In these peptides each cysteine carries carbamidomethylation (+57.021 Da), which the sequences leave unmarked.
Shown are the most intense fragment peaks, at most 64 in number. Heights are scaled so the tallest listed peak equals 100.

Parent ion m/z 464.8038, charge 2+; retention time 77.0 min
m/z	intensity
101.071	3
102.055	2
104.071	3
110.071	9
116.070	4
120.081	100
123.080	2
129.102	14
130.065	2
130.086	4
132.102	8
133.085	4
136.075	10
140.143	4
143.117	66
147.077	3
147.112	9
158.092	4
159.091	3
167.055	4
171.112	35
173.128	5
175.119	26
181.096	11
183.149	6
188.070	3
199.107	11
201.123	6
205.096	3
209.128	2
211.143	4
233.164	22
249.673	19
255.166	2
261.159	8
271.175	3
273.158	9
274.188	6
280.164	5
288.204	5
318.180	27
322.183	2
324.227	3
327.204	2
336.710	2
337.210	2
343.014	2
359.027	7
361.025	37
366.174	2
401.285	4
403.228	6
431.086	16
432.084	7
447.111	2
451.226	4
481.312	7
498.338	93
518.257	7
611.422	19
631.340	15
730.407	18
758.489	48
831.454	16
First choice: GIFIPLIR (low) or GIFLPILR (low)
Leucine and isoleucine cannot be told apart here.
Measured neutral mass: 927.593 Da
Identified fragments, taking the likeliest candidate:
m/z 120.081: imm F
m/z 143.117: a2
m/z 158.092: y1-NH3
m/z 171.112: b2
m/z 175.119: y1
m/z 183.149: int IP-CO
m/z 211.143: int IP
m/z 233.164: int IF-CO
m/z 249.673: y4^2+
m/z 261.159: int IF
m/z 271.175: y2-NH3
m/z 288.204: y2
m/z 318.180: b3
m/z 324.227: int IPL
m/z 401.285: y3
m/z 481.312: y4-NH3
m/z 498.338: y4
m/z 611.422: y5
m/z 758.489: y6

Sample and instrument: Protein digestion was performed with trypsin. For these measurements the instrument was Q Exactive and fragmentation was done by HCD.